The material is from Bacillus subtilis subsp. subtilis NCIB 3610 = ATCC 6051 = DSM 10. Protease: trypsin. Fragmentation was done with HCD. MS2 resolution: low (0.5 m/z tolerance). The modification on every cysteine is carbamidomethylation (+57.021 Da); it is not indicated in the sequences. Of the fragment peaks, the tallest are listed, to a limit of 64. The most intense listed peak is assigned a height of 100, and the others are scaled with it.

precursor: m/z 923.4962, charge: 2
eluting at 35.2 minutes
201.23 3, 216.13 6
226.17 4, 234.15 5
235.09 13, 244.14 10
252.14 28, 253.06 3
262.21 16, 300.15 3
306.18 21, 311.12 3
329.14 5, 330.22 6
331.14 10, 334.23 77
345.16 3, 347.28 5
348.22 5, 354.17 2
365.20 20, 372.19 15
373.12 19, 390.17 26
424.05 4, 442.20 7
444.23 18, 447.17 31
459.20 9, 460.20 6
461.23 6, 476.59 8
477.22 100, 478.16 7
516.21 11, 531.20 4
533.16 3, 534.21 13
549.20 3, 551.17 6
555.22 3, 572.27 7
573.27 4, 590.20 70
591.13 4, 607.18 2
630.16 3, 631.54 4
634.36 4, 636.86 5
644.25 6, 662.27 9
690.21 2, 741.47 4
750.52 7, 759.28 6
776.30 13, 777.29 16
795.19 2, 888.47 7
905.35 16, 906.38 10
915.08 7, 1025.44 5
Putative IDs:
1. NHILETLHEQGINISK | 0.99
Modifications: none; Formula: C80H132N24O26; Calculated monoisotopic mass: 1844.9745 Da; Mass error: +1.8 ppm; Explained intensity: 25%; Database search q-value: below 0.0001; Taxon: Bacillus subtilis; Neutral mass: 1844.978 Da; Order taken from the database: N1-H2, L4-E5, T6-L7, E9-Q10, G11-K16
Annotation:
m/z 216.13: y(2)-H2O+
m/z 235.09: b(2)-NH3+
m/z 252.14: b(2)+
m/z 329.14: y(3)-H2O+
m/z 330.22: y(3)-NH3+
m/z 365.20: b(3)+
m/z 444.23: y(4)-NH3+
m/z 590.20: b(5)-NH3+
m/z 591.13: b(5)-NH3+ isotope
m/z 607.18: b(5)+
m/z 631.54: y(6)+
m/z 690.21: b(6)-H2O+
m/z 888.47: y(8)+
m/z 1025.44: y(9)+